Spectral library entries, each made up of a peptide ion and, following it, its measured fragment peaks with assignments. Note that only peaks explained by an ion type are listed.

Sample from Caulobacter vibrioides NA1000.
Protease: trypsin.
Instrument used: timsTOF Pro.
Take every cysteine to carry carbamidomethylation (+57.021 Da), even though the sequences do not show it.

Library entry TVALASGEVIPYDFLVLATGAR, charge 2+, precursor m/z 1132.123
272.159: 10 b3, 303.175: 17 y3, 355.232: 12 int. VALA, 385.248: 7 b4, 404.220: 5 y4, 438.267: 14 b5-H2O,
456.275: 11 b5, 458.228: 17 y5-NH3, 475.259: 8 y5, 543.315: 26 b6, 582.326: 7 b7-H2O, 588.346: 11 y6,
687.404: 5 y7, 729.375: 55 b8, 810.438: 44 b9-H2O, 828.446: 100 b9, 923.521: 15 b10-H2O, 947.562: 13 y9,
1322.713: 32 y12
Confidence: 0.99